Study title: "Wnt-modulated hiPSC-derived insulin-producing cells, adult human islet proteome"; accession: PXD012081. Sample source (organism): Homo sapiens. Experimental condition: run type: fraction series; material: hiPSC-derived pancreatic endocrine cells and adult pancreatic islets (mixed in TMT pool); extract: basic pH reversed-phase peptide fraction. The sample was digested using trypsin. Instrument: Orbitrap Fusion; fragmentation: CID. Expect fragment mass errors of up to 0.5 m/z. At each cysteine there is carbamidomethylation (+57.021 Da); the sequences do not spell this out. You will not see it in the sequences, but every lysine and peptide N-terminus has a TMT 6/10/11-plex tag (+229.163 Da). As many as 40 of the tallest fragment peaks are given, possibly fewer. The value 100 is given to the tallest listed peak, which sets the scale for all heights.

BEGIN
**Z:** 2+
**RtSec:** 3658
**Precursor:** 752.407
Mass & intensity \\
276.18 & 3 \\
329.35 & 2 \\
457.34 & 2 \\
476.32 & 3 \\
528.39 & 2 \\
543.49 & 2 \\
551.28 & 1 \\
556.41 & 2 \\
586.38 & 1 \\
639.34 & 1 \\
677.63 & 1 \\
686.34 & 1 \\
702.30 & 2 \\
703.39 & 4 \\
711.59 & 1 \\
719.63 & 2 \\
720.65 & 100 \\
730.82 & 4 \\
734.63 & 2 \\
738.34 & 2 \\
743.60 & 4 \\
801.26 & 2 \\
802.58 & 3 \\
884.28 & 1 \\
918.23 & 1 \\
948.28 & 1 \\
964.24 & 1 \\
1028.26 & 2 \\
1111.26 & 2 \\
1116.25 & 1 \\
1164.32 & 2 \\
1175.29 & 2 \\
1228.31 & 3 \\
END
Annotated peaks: {"276.18": "y2 +TR", "476.32": "y4 +AE", "702.30": "y6 +PE", "703.39": "b4", "802.58": "b5 +V", "743.60": "prec-H2O^2+"}
ID: VQVM(ox)VPEAETR (near certain)
Modified residues: oxidation on M4 | Theoretical neutral mass: 1502.7966 Da | Precursor neutral mass: 1502.799 Da | Order not fixed by the main ion series: V1-M4, P6-E7, A8-E9, T10-R11